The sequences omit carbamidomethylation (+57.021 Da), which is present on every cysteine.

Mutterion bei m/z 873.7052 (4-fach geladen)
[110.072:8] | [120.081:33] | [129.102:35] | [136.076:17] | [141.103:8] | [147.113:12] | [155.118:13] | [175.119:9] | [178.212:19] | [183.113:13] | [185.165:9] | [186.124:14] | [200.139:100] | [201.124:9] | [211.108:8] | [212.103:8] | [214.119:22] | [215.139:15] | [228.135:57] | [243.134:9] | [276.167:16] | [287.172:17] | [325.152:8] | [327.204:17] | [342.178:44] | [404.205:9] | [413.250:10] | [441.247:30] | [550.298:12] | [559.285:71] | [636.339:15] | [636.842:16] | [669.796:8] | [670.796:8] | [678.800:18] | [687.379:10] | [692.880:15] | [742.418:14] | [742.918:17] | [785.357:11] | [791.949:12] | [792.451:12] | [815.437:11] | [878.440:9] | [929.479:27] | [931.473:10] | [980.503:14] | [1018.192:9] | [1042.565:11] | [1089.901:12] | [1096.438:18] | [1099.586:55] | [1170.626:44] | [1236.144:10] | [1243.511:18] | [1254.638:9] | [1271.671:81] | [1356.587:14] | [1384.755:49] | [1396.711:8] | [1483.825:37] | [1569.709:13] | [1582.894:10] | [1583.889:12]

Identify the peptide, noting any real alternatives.
NINVLFGTYKDCANADIVVITAGLNQKPGETR [99%]

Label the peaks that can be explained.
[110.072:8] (?) | [120.081:33] (imm. F) | [129.102:35] (?) | [136.076:17] (imm. Y) | [141.103:8] (?) | [147.113:12] (?) | [155.118:13] (?) | [175.119:9] (y_1) | [178.212:19] (?) | [183.113:13] (?) | [185.165:9] (?) | [186.124:14] (internal NV-CO) | [200.139:100] (a_2) | [201.124:9] (?) | [211.108:8] (b_2-NH3) | [212.103:8] (?) | [214.119:22] (internal NV) | [215.139:15] (internal IT) | [228.135:57] (b_2) | [243.134:9] (?) | [276.167:16] (y_2) | [287.172:17] (?) | [325.152:8] (b_3-NH3) | [327.204:17] (internal INV) | [342.178:44] (b_3) | [404.205:9] (?) | [413.250:10] (a_4) | [441.247:30] (b_4) | [550.298:12] (y_10 2+) | [559.285:71] (y_5) | [636.339:15] (y_12 2+) | [636.842:16] (y_12 2+ isotope) | [669.796:8] (?) | [670.796:8] (?) | [678.800:18] (?) | [687.379:10] (y_6) | [692.880:15] (y_13 2+) | [742.418:14] (y_14 2+) | [742.918:17] (y_14 2+ isotope) | [785.357:11] (?) | [791.949:12] (y_15 2+) | [792.451:12] (y_15 2+ isotope) | [815.437:11] (y_7) | [878.440:9] (?) | [929.479:27] (y_8) | [931.473:10] (?) | [980.503:14] (?) | [1018.192:9] (?) | [1042.565:11] (y_9) | [1089.901:12] (?) | [1096.438:18] (?) | [1099.586:55] (y_10) | [1170.626:44] (y_11) | [1236.144:10] (?) | [1243.511:18] (?) | [1254.638:9] (y_12-NH3) | [1271.671:81] (y_12) | [1356.587:14] (?) | [1384.755:49] (y_13) | [1396.711:8] (?) | [1483.825:37] (y_14) | [1569.709:13] (?) | [1582.894:10] (y_15) | [1583.889:12] (y_15 isotope)

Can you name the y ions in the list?
y1, y2, y5, y6, y7, y8, y9, y10, y11, y12, y13, y14 and y15.

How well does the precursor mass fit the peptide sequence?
+1.1 ppm, based on a calculated m/z of 873.7042.

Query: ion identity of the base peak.
That peak, m/z 200.139, is a_2: the first 2 residues (NI), charge 1+, minus CO.

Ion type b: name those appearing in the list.
b2, b3 and b4.